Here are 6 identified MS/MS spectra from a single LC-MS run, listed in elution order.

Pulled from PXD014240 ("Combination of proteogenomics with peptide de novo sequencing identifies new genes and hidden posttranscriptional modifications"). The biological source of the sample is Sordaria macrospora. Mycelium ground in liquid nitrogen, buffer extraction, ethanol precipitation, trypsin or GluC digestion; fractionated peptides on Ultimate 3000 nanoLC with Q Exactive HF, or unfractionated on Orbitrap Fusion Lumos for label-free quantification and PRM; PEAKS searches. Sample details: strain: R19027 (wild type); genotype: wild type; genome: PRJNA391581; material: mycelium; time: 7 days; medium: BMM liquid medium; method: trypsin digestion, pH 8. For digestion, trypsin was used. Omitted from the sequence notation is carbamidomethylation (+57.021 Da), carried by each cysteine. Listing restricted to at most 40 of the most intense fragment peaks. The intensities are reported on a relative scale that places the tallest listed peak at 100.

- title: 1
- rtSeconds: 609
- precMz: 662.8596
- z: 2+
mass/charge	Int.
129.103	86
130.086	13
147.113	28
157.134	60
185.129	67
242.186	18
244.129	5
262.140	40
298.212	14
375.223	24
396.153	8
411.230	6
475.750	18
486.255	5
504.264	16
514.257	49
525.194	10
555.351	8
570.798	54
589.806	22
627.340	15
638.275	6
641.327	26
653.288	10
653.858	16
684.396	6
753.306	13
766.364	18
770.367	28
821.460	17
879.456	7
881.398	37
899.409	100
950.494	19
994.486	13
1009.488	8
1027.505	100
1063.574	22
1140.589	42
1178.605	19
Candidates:
  ALIKEEHELDK (almost certain)
Modified residues: none
Chemical formula: C58H97N15O20
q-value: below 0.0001
Assignments:
* 129.103 = y1-H2O+
* 130.086 = y1-NH3+
* 147.113 = y1+
* 157.134 = a2+
* 185.129 = b2+
* 242.186 = int(IK)
* 244.129 = y2-H2O+
* 262.140 = y2+
* 298.212 = b3+
* 375.223 = y3+
* 396.153 = int(EEH)
* 411.230 = b7++
* 475.750 = b8++
* 486.255 = y4-H2O+
* 504.264 = y4+
* 514.257 = y8++
* 525.194 = int(EEHE)
* 555.351 = b5+
* 570.798 = y9++
* 589.806 = b10++
* 627.340 = y10++
* 641.327 = y5+
* 653.858 = prec-H2O++
* 684.396 = b6+
* 770.367 = y6+
* 881.398 = y7-H2O+
* 899.409 = y7+
* 950.494 = b8+
* 1009.488 = y8-H2O+
* 1027.505 = y8+
* 1063.574 = b9+
* 1140.589 = y9+
* 1178.605 = b10+

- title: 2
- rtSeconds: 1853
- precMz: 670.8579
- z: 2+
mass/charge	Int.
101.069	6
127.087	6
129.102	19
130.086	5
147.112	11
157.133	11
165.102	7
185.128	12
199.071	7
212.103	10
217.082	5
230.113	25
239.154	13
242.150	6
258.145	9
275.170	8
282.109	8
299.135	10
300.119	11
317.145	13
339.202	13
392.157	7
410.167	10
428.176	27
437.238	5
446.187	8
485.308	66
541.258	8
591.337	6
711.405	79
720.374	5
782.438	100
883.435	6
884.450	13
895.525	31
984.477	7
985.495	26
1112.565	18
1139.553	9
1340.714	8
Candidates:
  ESTQIAPEPLQK (almost certain)
Modified residues: none
Chemical formula: C58H97N15O21
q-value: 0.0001
Assignments:
* 101.069 = imm. Q
* 129.102 = y1-H2O+
* 130.086 = y1-NH3+
* 147.112 = y1+
* 157.133 = int(IA-CO)
* 185.128 = int(IA)
* 199.071 = b2-H2O+
* 212.103 = int(TQ-H2O)
* 217.082 = b2+
* 230.113 = int(TQ)
* 242.150 = int(QI)
* 258.145 = y2-NH3+
* 275.170 = y2+
* 299.135 = int(STQ-H2O)
* 300.119 = b3-H2O+
* 317.145 = int(STQ)
* 339.202 = int(PLQ)
* 428.176 = b4-H2O+
* 437.238 = int(PEPL)
* 446.187 = b4+
* 485.308 = y4+
* 541.258 = b5-H2O+
* 711.405 = y6+
* 782.438 = y7+
* 895.525 = y8+

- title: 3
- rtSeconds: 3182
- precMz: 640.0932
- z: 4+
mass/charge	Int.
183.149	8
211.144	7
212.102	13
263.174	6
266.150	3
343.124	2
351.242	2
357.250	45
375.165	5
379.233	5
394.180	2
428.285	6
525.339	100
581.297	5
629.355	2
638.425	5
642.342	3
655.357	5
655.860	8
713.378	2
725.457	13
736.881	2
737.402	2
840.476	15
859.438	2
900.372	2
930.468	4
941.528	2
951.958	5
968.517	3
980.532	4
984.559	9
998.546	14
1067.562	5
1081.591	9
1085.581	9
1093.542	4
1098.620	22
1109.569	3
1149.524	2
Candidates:
  KDASKVELLNPNYSGTDSIPAPIK (almost certain)
Modified residues: none
Chemical formula: C113H185N29O38
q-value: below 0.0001
Assignments:
* 183.149 = int(IP-CO)
* 211.144 = int(IP)
* 212.102 = int(NP)
* 263.174 = y5++
* 266.150 = int(PAP)
* 357.250 = y3+
* 375.165 = int(PNY)
* 379.233 = int(IPAP)
* 428.285 = y4+
* 525.339 = y5+
* 629.355 = b6+
* 638.425 = y6+
* 655.357 = b12++
* 725.457 = y7+
* 736.881 = b13++
* 840.476 = y8+
* 859.438 = b16++
* 941.528 = y9+
* 951.958 = b18-NH3++
* 980.532 = y10-H2O+
* 984.559 = b9+
* 998.546 = y10+
* 1067.562 = y11-H2O+
* 1081.591 = b10-NH3+
* 1085.581 = y11+
* 1098.620 = b10+

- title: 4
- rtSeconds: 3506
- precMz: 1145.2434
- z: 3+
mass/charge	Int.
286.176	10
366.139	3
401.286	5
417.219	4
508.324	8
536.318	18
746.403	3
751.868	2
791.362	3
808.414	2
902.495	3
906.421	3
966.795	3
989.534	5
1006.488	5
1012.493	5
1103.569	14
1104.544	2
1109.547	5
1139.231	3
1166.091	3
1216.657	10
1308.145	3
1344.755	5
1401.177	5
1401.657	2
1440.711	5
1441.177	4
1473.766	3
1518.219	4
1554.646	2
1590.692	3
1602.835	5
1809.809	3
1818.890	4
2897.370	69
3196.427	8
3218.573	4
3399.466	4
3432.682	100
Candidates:
  TLAIHPWSTTHEQLTDEEKINSGVTEDLIR (almost certain)
Modified residues: none
Chemical formula: C149H237N41O52
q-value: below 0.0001
Assignments:
* 286.176 = b3+
* 401.286 = y3+
* 508.324 = a5+
* 536.318 = b5+
* 746.403 = y6+
* 751.868 = b13++
* 808.414 = b14++
* 902.495 = y8+
* 989.534 = y9+
* 1103.569 = y10+
* 1109.547 = b19++
* 1139.231 = prec-H2O+++
* 1166.091 = b20++
* 1216.657 = y11+
* 1308.145 = y23++
* 1344.755 = y12+
* 1401.177 = y24++
* 1440.711 = y25-H2O++
* 1441.177 = y25-NH3++
* 1473.766 = y13+
* 1518.219 = y26++
* 1602.835 = y14+
* 1818.890 = y16+

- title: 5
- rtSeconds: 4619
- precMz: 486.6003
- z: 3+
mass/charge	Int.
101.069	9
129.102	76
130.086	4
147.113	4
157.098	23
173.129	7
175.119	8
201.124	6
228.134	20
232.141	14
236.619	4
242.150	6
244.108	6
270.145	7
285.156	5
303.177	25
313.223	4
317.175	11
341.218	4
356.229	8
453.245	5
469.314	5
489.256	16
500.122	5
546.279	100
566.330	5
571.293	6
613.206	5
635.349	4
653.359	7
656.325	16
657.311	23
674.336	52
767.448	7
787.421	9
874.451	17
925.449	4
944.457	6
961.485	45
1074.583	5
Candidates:
  GVGGLLSSLQGWAGR (almost certain)
Modified residues: none
Chemical formula: C64H104N20O19
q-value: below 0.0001
Assignments:
* 129.102 = a2+
* 157.098 = b2+
* 173.129 = int(LS-CO)
* 175.119 = y1+
* 201.124 = int(LS)
* 228.134 = int(GGL)
* 232.141 = y2+
* 236.619 = y4-NH3++
* 242.150 = int(LQ)
* 244.108 = int(GW)
* 303.177 = y3+
* 341.218 = int(GGLL)
* 489.256 = y4+
* 546.279 = y5+
* 566.330 = b7-H2O+
* 653.359 = b8-H2O+
* 657.311 = y6-NH3+
* 674.336 = y6+
* 787.421 = y7+
* 874.451 = y8+
* 944.457 = y9-NH3+
* 961.485 = y9+

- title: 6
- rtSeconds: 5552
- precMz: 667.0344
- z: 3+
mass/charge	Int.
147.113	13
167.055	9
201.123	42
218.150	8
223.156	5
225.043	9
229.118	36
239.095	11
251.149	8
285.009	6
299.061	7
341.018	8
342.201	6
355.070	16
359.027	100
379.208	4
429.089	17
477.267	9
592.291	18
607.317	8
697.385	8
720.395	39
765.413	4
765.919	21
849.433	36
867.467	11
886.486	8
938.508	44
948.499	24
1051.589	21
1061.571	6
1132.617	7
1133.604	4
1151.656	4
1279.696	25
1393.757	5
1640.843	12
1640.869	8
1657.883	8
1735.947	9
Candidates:
  DLLQHLFALVEKDTSAAK (almost certain)
Modified residues: none
Chemical formula: C90H147N23O28
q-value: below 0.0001
Assignments:
* 147.113 = y1+
* 201.123 = a2+
* 218.150 = y2+
* 223.156 = int(HL-CO)
* 229.118 = b2+
* 251.149 = int(HL)
* 342.201 = b3+
* 379.208 = int(LQH)
* 477.267 = y5+
* 592.291 = y6+
* 607.317 = b5+
* 720.395 = b6+
* 765.413 = y14++
* 849.433 = y8+
* 867.467 = b7+
* 938.508 = b8+
* 948.499 = y9+
* 1051.589 = b9+
* 1061.571 = y10+
* 1132.617 = y11+
* 1279.696 = b11+
* 1640.869 = y15-NH3+
* 1657.883 = y15+